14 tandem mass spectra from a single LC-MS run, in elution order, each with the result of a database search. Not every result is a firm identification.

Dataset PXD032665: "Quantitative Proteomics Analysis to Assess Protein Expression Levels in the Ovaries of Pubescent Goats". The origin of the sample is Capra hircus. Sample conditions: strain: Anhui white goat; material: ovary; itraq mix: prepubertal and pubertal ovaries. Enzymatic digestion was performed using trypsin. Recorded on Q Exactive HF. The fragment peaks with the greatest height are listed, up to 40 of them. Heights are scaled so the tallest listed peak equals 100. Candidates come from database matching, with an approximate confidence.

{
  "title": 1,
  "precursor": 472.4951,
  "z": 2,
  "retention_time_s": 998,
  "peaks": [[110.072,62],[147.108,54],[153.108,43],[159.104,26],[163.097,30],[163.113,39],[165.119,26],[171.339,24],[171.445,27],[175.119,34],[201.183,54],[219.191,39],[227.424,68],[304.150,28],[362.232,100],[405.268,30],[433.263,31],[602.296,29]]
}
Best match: unassigned
Precursor neutral mass: 942.976 Da

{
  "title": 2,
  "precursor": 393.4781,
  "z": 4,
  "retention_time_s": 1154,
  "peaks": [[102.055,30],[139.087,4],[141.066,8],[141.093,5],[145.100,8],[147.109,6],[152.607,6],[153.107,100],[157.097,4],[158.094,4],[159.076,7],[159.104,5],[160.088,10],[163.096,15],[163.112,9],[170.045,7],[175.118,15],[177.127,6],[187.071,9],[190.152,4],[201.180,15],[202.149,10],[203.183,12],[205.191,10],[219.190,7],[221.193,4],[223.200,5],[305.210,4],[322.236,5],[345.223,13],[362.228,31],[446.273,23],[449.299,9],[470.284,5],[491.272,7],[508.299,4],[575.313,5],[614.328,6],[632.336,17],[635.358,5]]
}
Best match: none found
Precursor neutral mass: 1569.883 Da

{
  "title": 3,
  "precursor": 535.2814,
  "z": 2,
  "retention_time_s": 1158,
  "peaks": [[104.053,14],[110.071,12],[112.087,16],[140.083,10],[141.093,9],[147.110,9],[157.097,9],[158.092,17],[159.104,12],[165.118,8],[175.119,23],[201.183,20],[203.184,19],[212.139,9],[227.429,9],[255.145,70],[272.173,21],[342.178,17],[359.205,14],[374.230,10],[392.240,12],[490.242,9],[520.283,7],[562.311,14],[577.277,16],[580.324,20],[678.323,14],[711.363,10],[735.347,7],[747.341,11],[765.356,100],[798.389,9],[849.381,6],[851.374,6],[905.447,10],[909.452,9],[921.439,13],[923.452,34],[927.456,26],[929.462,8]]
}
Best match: (itraq8)-STSMSPR
Estimated confidence: fairly high, 95%
Precursor neutral mass: 1068.548 Da | Order taken from the database: none
Peaks accounted for:
m/z 255.145: y2-NH3
m/z 175.119: y1
m/z 272.173: y2
m/z 580.324: b3
m/z 342.178: y3-NH3
m/z 158.092: y1-NH3
m/z 577.277: y5
m/z 112.087: imm. R-NH3
m/z 562.311: b3-H2O
m/z 104.053: imm. M
m/z 359.205: y3
m/z 678.323: y6
m/z 392.240: b1
m/z 711.363: b4
m/z 490.242: y4
m/z 798.389: b5

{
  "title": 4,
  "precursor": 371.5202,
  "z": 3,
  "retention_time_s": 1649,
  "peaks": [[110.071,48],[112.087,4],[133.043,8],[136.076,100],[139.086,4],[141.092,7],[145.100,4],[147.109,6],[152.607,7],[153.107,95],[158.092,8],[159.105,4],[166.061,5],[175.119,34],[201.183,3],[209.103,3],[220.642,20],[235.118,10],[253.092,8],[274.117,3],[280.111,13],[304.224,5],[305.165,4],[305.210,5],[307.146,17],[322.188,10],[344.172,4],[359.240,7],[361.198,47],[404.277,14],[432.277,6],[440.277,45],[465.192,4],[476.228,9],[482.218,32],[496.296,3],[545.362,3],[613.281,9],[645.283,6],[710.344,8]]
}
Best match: no confident match
Precursor neutral mass: 1111.539 Da

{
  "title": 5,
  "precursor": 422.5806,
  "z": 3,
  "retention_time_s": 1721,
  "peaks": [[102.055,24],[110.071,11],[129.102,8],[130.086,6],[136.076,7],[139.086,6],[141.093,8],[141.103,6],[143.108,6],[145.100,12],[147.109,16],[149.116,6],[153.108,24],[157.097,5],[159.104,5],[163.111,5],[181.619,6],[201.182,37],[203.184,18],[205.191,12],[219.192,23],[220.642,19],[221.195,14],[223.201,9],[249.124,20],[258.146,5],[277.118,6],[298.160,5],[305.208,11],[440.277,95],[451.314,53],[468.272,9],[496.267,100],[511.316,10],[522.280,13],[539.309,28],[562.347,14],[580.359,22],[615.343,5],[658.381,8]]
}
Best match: no reliable match
Precursor neutral mass: 1264.720 Da

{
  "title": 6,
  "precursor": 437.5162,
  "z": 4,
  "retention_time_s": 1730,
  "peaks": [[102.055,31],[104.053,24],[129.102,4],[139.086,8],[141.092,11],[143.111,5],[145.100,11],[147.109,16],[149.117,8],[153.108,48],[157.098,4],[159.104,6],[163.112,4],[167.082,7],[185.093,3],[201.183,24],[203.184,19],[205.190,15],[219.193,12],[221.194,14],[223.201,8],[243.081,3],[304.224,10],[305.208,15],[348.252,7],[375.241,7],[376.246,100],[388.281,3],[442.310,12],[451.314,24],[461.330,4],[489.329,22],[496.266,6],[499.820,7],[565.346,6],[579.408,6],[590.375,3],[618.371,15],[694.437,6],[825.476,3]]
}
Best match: (itraq8)-AIEMDK(itraq8)K(itraq8)
Estimated confidence: high, 98%
Precursor neutral mass: 1746.036 Da | Order taken from the database: none
Peaks accounted for:
m/z 376.246: b1
m/z 102.055: imm. E
m/z 451.314: y1
m/z 104.053: imm. M
m/z 489.329: b2
m/z 305.208: tag ion
m/z 618.371: b3
m/z 442.310: y2²⁺
m/z 499.820: y3²⁺
m/z 348.252: a1
m/z 565.346: y4²⁺
m/z 461.330: a2
m/z 590.375: a3

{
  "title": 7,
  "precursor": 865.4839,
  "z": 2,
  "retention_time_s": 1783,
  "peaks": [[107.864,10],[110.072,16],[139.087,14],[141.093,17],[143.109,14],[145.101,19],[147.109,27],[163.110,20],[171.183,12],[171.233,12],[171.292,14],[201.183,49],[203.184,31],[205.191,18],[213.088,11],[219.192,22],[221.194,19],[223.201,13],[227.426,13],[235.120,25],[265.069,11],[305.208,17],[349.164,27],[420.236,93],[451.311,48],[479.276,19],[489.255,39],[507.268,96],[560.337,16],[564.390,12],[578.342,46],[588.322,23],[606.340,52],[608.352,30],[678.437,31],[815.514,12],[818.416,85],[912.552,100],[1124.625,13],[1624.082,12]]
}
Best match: (itraq8)-DSVPDPHNLK(itraq8)
Estimated confidence: high, 98%
Precursor neutral mass: 1728.953 Da | Order taken from the database: P4-D5
Peaks accounted for:
m/z 912.552: y5
m/z 507.268: b2
m/z 420.236: b1
m/z 818.416: b5
m/z 606.340: b3
m/z 451.311: y1
m/z 578.342: a3
m/z 489.255: b2-H2O
m/z 678.437: y3
m/z 588.322: b3-H2O
m/z 479.276: a2
m/z 305.208: tag ion
m/z 110.072: imm. H
m/z 1124.625: y7
m/z 564.390: y2
m/z 815.514: y4

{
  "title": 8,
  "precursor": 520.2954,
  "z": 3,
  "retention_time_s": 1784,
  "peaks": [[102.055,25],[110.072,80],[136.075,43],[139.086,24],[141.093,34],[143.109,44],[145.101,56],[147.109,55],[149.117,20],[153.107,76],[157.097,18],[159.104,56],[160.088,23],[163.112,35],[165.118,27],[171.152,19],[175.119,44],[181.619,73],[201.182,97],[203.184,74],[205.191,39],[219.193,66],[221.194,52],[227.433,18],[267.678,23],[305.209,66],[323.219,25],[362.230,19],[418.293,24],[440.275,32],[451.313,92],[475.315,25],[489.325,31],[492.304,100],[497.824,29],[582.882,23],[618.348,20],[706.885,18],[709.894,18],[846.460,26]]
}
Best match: unassigned
Precursor neutral mass: 1557.864 Da

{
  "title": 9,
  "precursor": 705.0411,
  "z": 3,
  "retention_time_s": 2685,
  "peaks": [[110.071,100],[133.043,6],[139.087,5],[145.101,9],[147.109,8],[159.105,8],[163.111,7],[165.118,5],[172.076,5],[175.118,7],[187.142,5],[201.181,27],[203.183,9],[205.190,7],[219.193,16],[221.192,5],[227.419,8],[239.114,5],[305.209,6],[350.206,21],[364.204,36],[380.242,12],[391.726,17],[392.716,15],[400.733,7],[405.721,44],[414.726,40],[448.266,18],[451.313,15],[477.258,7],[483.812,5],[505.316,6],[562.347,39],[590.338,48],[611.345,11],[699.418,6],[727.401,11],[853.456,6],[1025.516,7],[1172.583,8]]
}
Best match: no confident match
Precursor neutral mass: 2112.101 Da

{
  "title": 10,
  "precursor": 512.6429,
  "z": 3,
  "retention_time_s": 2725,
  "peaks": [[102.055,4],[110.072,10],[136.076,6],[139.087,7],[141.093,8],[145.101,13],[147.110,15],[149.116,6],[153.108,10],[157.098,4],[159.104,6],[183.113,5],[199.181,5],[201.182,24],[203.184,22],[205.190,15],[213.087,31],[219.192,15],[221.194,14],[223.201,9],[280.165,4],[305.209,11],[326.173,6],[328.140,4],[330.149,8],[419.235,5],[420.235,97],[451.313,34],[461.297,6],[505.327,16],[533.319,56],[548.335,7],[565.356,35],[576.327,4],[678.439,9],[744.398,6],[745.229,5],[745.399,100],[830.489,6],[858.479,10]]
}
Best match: (itraq8)-DLPDILNK(itraq8)
Estimated confidence: fairly high, 90%
Precursor neutral mass: 1534.907 Da | Order taken from the database: P3-D4
Peaks accounted for:
m/z 745.399: b4
m/z 420.235: b1
m/z 533.319: b2
m/z 565.356: y2
m/z 451.313: y1
m/z 505.327: a2
m/z 305.209: tag ion
m/z 858.479: b5
m/z 678.439: y3
m/z 830.489: a5

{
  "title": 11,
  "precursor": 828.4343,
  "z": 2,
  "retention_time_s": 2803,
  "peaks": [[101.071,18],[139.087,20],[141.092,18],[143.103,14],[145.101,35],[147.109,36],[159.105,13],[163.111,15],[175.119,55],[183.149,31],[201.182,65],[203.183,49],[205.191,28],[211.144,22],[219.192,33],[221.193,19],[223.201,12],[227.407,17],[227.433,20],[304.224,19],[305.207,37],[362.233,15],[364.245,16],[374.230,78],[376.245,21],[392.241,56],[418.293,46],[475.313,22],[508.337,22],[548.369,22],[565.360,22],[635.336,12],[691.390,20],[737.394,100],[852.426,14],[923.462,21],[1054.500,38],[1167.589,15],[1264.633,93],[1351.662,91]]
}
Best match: (itraq8)-SPIMADFSSQIR
Estimated confidence: fairly high, 95%
Precursor neutral mass: 1654.854 Da | Order taken from the database: F7-I11
Peaks accounted for:
m/z 737.394: y6
m/z 1264.633: y11
m/z 1351.662: b10-NH3
m/z 392.241: b1
m/z 175.119: y1
m/z 1054.500: y9
m/z 923.462: y8
m/z 101.071: imm. Q
m/z 364.245: a1
m/z 1167.589: y10
m/z 852.426: y7

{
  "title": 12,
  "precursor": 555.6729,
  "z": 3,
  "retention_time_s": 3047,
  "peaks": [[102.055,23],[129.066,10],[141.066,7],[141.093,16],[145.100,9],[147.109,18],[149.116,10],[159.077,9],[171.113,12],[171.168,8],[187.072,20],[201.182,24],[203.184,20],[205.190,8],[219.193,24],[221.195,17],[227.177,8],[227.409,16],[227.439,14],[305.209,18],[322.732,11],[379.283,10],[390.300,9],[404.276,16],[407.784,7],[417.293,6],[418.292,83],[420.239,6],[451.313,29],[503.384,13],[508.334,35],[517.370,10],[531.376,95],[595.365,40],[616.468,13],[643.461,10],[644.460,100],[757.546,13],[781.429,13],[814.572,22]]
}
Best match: no reliable match
Precursor neutral mass: 1663.997 Da

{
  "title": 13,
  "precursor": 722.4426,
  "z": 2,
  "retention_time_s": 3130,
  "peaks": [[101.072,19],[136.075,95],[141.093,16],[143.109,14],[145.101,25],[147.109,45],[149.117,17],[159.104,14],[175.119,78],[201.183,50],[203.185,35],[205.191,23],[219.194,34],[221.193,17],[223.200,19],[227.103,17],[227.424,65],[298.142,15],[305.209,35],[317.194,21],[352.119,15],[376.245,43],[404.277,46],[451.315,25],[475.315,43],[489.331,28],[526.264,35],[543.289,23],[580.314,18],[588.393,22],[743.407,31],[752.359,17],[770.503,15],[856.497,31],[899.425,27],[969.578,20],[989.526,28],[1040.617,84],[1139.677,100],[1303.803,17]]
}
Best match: (itraq8)-VALLSLPEAAR
Estimated confidence: fairly high, 95%
Precursor neutral mass: 1442.871 Da | Order taken from the database: S5-L6, P7-E8
Peaks accounted for:
m/z 1040.617: y10
m/z 175.119: y1
m/z 404.277: b1
m/z 475.315: b2
m/z 526.264: y5-NH3
m/z 856.497: y8
m/z 743.407: y7
m/z 543.289: y5
m/z 588.393: b3
m/z 317.194: y3
m/z 969.578: y9
m/z 298.142: internal-PEA
m/z 770.503: b5-H2O

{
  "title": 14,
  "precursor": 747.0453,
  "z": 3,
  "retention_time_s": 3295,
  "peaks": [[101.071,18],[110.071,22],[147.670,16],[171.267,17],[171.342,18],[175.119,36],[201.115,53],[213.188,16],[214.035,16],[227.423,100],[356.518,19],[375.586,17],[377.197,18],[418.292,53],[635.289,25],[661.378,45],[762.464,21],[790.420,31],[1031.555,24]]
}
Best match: unknown
Precursor neutral mass: 2238.114 Da